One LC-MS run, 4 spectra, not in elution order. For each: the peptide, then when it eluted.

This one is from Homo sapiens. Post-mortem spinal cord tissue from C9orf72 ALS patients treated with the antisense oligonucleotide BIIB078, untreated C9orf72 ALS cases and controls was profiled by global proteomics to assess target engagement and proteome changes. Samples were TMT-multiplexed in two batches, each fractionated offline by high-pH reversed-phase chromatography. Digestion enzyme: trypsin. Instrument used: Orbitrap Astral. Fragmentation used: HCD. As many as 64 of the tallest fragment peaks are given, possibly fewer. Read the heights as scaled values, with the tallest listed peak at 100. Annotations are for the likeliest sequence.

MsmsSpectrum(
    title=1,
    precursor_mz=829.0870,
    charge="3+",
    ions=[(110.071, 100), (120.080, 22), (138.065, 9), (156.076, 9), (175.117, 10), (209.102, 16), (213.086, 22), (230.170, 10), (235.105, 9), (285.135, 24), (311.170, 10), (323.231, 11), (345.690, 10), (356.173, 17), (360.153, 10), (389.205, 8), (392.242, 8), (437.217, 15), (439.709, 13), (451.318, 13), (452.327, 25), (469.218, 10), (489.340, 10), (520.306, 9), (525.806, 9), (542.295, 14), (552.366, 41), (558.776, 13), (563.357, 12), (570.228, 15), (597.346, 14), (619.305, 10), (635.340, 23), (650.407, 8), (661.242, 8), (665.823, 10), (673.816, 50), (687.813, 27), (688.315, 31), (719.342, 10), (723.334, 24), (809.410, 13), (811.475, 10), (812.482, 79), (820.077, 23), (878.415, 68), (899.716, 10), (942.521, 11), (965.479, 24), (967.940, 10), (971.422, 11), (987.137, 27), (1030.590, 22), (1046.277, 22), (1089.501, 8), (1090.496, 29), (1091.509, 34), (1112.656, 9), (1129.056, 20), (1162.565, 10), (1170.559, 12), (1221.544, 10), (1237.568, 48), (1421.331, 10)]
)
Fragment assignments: imm. H = 110.071 | imm. F = 120.080 | int FHA = 356.173 | int PDF = 360.153 | b1 = 392.242 | y1 = 451.318 | b2 = 520.306 | y2 = 552.366 | b3 = 635.340 | b10++ = 687.813 | b10++ iso1 = 688.315 | b11++ = 723.334 | y4 = 812.482 | b6 = 878.415 | b8 = 1090.496 | b8 iso1 = 1091.509 | b9 = 1237.568
Candidates:
1. [+304.2071]-SQN[+0.9840]GGEPDFHAVEPYTK[+304.2071]: near certain, 98%
Retention time: 5.5 min

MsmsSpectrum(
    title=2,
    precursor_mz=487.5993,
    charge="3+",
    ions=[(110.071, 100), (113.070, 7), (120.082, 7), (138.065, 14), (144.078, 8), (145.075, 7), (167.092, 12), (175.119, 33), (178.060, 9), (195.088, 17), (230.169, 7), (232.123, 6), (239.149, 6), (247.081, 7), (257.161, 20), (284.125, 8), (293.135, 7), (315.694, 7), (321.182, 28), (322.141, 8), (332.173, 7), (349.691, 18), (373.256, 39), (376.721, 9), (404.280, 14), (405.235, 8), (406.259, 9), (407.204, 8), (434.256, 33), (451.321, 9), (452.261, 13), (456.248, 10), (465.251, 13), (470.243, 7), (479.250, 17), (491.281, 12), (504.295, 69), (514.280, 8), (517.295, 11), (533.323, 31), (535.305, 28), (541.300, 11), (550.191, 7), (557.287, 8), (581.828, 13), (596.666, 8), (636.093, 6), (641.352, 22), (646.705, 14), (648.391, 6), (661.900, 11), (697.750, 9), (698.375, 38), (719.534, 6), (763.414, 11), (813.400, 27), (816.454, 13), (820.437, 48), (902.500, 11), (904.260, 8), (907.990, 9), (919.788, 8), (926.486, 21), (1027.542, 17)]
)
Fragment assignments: imm. H = 110.071 | int GH-CO = 167.092 | y1 = 175.119 | int GH = 195.088 | y2-NH3 = 257.161 | y5++ = 321.182 | y6++ = 349.691 | y3 = 373.256 | a1 = 406.259 | y7++ = 407.204 | b1 = 434.256 | b6-H2O++ = 470.243 | b6++ = 479.250 | y4 = 504.295 | b2-H2O = 517.295 | b2 = 535.305 | y5 = 641.352 | b3 = 648.391 | y6 = 698.375 | b4 = 763.414 | y7 = 813.400 | b5 = 820.437 | y8 = 926.486 | y9 = 1027.542
Candidates:
1. [+304.2071]-ETLDGHMVVR: near certain, 99%
Retention time: 2.6 min

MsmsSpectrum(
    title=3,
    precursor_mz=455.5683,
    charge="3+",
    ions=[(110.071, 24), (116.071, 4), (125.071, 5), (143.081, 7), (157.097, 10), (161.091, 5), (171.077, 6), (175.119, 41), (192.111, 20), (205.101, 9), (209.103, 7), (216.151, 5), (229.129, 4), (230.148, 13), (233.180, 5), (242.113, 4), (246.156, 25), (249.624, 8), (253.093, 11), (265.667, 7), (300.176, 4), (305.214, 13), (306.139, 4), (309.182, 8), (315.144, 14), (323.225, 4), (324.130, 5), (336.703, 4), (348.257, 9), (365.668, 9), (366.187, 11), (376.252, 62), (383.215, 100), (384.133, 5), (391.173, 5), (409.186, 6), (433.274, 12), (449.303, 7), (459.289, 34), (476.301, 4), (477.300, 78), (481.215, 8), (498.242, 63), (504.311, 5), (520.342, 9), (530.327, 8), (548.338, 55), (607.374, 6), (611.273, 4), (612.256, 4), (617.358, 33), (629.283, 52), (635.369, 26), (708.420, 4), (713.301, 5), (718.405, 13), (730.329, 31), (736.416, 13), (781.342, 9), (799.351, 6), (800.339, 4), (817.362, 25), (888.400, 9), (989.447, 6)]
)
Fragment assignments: imm. H = 110.071 | y1 = 175.119 | y3++ = 192.111 | int HA = 209.103 | y2-NH3 = 229.129 | y2 = 246.156 | y4++ = 249.624 | int DH = 253.093 | tag ion = 305.214 | y5-H2O++ = 306.139 | y5++ = 315.144 | int DHA = 324.130 | a1 = 348.257 | y6++ = 365.668 | y3-NH3 = 366.187 | b1 = 376.252 | y3 = 383.215 | int MDH = 384.133 | y7++ = 409.186 | a2 = 449.303 | b2-H2O = 459.289 | b2 = 477.300 | y4-NH3 = 481.215 | y4 = 498.242 | a3 = 520.342 | b3-H2O = 530.327 | b3 = 548.338 | a4 = 607.374 | y5-H2O = 611.273 | y5-NH3 = 612.256 | b4-H2O = 617.358 | y5 = 629.283 | b4 = 635.369 | a5 = 708.420 | y6-NH3 = 713.301 | b5-H2O = 718.405 | y6 = 730.329 | b5 = 736.416 | y7-H2O = 799.351 | y7-NH3 = 800.339 | y7 = 817.362 | y8 = 888.400 | y9 = 989.447
Candidates:
1. [+304.2071]-ATASTMDHAR: near certain, 99%
Retention time: 1.5 min

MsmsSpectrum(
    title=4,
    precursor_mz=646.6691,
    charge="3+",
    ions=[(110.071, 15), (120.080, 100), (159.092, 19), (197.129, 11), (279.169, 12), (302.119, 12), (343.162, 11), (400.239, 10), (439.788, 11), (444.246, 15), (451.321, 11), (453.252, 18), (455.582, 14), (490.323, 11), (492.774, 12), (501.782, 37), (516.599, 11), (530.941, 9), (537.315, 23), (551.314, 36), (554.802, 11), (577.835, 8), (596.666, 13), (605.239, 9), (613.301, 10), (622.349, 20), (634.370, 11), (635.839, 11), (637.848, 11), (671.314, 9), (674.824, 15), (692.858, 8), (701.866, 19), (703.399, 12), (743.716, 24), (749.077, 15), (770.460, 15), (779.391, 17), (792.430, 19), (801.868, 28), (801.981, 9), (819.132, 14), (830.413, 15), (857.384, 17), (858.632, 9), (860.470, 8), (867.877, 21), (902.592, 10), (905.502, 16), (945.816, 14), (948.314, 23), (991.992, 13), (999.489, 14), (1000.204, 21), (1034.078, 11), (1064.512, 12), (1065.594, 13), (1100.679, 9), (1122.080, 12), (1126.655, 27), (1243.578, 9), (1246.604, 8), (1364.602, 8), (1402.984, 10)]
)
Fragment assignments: imm. F = 120.080 | imm. W = 159.092 | y2 = 279.169 | b5-H2O++ = 444.246 | b5++ = 453.252 | b6-H2O++ = 492.774 | b6++ = 501.782 | b7++ = 551.314 | b8-NH3++ = 635.839 | b9-H2O++ = 692.858 | b9++ = 701.866 | b4 = 792.430 | b11++ = 830.413 | b5 = 905.502 | y10-H2O = 1243.578
Candidates:
1. [+304.2071]-RTDDIPVWDQEFL: near certain, 99%
Retention time: 12.9 min